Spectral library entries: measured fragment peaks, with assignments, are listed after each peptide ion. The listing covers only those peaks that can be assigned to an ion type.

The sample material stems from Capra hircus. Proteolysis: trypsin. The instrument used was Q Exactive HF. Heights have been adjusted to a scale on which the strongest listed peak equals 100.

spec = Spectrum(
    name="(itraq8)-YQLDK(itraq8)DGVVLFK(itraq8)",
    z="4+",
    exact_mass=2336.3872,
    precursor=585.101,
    masses=np.array([101.0709, 136.0758, 299.6954, 305.2096, 440.2785, 451.3147, 468.2726, 596.3312, 598.3839, 605.3568, 661.4141, 663.3597, 686.3884, 709.4187, 711.4722, 714.8987, 720.3796, 764.4283, 810.5398, 813.9745, 824.4427]),
    heights=np.array([24, 30, 8, 51, 16, 100, 62, 49, 79, 6, 11, 7, 33, 11, 24, 77, 10, 29, 6, 6, 18]),
    ann=["immonium Q", "immonium Y", "y(2)²⁺", "tag ion", "a(1)", "y(1)", "b(1)", "b(2)", "y(2)", "internal K(itraq8)DG", "internal LDK(itraq8)", "internal DK(itraq8)D", "b(6)²⁺", "b(3)", "y(3)", "b(7)²⁺", "internal DK(itraq8)DG", "b(8)²⁺", "y(4)", "b(9)²⁺", "b(4)"]
)
Posterior probability: 0.99

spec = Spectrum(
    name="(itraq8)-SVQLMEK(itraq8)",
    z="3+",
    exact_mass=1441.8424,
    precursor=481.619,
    masses=np.array([101.0711, 102.0554, 104.0528, 305.2081, 364.2491, 392.2409, 451.3138, 463.3137, 473.2981, 491.3099, 562.3456, 580.3574, 591.3734, 619.3678, 711.3988, 732.4522]),
    heights=np.array([55, 17, 55, 27, 6, 69, 68, 13, 23, 59, 16, 25, 17, 100, 15, 16]),
    ann=["immonium Q", "immonium E", "immonium M", "tag ion", "a(1)", "b(1)", "y(1)", "a(2)", "b(2)-H2O", "b(2)", "y(2)-H2O", "y(2)", "a(3)", "b(3)", "y(3)", "b(4)"]
)
Posterior probability: 0.98

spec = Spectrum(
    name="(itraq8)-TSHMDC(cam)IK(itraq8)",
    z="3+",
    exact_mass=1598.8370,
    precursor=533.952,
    masses=np.array([104.0528, 110.0713, 133.0431, 197.1033, 225.0995, 269.1066, 305.2101, 306.6730, 315.6778, 406.2567, 438.7118, 451.3157, 465.2957, 475.2802, 493.2906, 564.4018, 602.3521, 630.3494, 724.4294, 761.3990, 839.4560]),
    heights=np.array([14, 100, 8, 4, 3, 2, 13, 8, 18, 11, 21, 25, 6, 20, 29, 9, 6, 9, 6, 1, 7]),
    ann=["immonium M", "immonium H", "immonium C(cam)", "internal SH-CO", "internal SH", "internal HM", "tag ion", "b(3)-H2O²⁺", "b(3)²⁺", "b(1)", "b(5)²⁺", "y(1)", "a(2)", "b(2)-H2O", "b(2)", "y(2)", "a(3)", "b(3)", "y(3)", "b(4)", "y(4)"]
)
Posterior probability: 0.99

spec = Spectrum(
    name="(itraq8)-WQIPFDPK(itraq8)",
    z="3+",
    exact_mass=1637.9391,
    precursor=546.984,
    masses=np.array([101.0711, 159.0910, 274.6872, 305.2088, 360.1556, 451.3140, 454.2666, 463.2930, 491.2886, 530.3564, 591.3527, 619.3470, 663.3940, 704.4340, 732.4290, 810.4656, 907.5255]),
    heights=np.array([25, 16, 32, 27, 34, 48, 4, 18, 60, 4, 19, 100, 5, 8, 17, 4, 4]),
    ann=["immonium Q", "immonium W", "y(2)²⁺", "tag ion", "internal PFD", "y(1)", "y(5)²⁺", "a(1)", "b(1)", "y(2)-H2O", "a(2)", "b(2)", "y(3)", "a(3)", "b(3)", "y(4)", "y(5)"]
)
Posterior probability: 0.99